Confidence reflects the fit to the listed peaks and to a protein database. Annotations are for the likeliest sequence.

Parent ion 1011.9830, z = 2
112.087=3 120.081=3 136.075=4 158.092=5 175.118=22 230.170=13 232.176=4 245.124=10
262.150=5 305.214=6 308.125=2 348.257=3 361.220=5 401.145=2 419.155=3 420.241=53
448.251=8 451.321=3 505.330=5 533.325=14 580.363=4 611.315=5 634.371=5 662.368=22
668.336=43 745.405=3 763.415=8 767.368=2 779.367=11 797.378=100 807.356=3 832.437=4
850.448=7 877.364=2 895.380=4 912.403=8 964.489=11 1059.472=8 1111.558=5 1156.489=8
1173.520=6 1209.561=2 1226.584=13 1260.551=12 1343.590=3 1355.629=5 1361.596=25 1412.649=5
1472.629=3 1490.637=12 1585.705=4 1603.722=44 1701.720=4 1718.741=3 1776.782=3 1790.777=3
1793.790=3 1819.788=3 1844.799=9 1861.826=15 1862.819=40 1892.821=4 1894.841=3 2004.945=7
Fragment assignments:
175.118 → y1
262.150 → y2
361.220 → y3
448.251 → y4
611.315 → y5
668.336 → y6
797.378 → y7
912.403 → y8
1059.472 → y9
1173.520 → y10
1260.551 → y11
1361.596 → y12
1490.637 → y13
1603.722 → y14
420.241 → b1
533.325 → b2
662.368 → b3
763.415 → b4
850.448 → b5
964.489 → b6
1111.558 → b7
1226.584 → b8
1355.629 → b9
1412.649 → b10
158.092 → y1-NH3
245.124 → y2-NH3
779.367 → y7-H2O
895.380 → y8-NH3
1156.489 → y10-NH3
1343.590 → y12-H2O
1472.629 → y13-H2O
1585.705 → y14-H2O
745.405 → b4-H2O
832.437 → b5-H2O
1209.561 → b8-NH3
505.330 → a2
634.371 → a3
308.125 → internal GYS
112.087 → immonium R-NH3
120.081 → immonium F
136.075 → immonium Y
305.214 → cleaved tag
Suggested sequence: (+304.21)-DIETSNFDEGYSVSR (prob. 99%)
Explained intensity: 80%
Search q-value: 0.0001
Observed mass: 2021.951 Da

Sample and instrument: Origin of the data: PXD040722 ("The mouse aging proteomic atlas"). Material from Mus musculus was analysed. Experimental condition: strain: C57BL/6J; genotype: wild type; mixed in run: ages 6, 15, 24 and 30 months. The peptides result from digestion with trypsin. The mass spectrometer used for acquisition was Orbitrap Fusion Lumos.